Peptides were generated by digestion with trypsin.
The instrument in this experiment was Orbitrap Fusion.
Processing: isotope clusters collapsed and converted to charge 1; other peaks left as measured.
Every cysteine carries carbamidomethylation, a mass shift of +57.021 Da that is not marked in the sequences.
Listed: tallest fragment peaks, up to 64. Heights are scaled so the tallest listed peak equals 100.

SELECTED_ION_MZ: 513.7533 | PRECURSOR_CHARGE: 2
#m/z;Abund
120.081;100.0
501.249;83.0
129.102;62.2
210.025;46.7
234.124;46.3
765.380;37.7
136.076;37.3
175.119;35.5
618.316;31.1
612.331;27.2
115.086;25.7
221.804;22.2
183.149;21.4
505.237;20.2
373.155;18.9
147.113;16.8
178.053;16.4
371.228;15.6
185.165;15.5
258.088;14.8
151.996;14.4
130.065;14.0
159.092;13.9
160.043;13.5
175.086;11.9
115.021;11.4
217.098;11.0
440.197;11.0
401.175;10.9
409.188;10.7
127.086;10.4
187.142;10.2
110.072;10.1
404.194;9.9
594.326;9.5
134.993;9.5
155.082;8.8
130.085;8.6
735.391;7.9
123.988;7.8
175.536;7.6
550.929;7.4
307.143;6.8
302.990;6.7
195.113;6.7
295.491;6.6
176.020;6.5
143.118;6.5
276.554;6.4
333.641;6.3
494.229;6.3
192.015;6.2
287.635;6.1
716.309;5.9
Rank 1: NFFLSNER
Reliability: very likely
Competing matches: none
Modified residues: none; Theoretical neutral mass: 1025.4930 Da; Mass error: -1.0 ppm; Cleavages seen: 4 of 7; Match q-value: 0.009; Neutral mass: 1025.492 Da
Assigned peaks: y1 175.12, y4 505.24, y5 618.32, y6 765.38, b3 409.19, y3-NH3 401.18, a2 234.12, Imm-F 120.08